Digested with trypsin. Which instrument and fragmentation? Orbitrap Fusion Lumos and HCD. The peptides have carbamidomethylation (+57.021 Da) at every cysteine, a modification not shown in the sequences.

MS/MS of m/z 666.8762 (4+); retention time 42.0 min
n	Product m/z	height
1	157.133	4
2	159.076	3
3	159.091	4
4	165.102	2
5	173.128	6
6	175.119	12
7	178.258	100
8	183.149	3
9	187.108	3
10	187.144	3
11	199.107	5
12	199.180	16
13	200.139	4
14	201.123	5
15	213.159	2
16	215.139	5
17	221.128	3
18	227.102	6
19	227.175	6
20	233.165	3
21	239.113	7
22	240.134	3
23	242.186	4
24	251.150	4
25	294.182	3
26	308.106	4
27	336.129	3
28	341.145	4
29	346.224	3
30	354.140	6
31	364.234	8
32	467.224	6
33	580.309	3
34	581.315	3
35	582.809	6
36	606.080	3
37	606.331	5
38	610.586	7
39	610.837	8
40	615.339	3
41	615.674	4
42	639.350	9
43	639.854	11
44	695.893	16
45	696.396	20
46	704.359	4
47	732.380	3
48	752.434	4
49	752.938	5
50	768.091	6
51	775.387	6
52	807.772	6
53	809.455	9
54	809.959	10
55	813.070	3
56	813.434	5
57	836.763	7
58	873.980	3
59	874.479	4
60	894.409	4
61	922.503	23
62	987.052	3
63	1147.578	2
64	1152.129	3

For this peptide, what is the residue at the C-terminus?
Arginine, R.

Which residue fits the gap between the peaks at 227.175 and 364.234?
Gap 137.059: histidine (H), residue mass 137.059.

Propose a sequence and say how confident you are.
{"IIHTDIKPENILLSVNEQYIRR": "99%"}

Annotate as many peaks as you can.
y1 = 175.119 | y9(2+) = 582.809 | y10(2+) = 639.350 | y11(2+) = 695.893 | y12(2+) = 752.434 | y13(2+) = 809.455 | y14(2+) = 873.980 | y15(2+) = 922.503 | y15(3+) = 615.339 | y20(3+) = 813.434 | b2 = 227.175 | b3 = 364.234 | b5 = 580.309 | b10(2+) = 581.315 | y9-NH3 = 1147.578 | b3-H2O = 346.224 | a2 = 199.180 | internal-HTD-H2O = 336.129 | internal-PEN = 341.145 | internal-HTD = 354.140 | internal-IHTD = 467.224 | y15(3+) 13C = 615.674 | y10(2+) 13C = 639.854 | y11(2+) 13C = 696.396 | y12(2+) 13C = 752.938 | y13(2+) 13C = 809.959 | y14(2+) 13C = 874.479

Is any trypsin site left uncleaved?
1, after R21.

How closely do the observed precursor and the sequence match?
Expected m/z 666.8762; deviation -0.1 ppm.

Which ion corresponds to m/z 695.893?
The ion at m/z 695.893 is y11(2+), corresponding to the last 11 residues (LLSVNEQYIRR), charge 2+.

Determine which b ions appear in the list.
b2, b3, b5 and b10.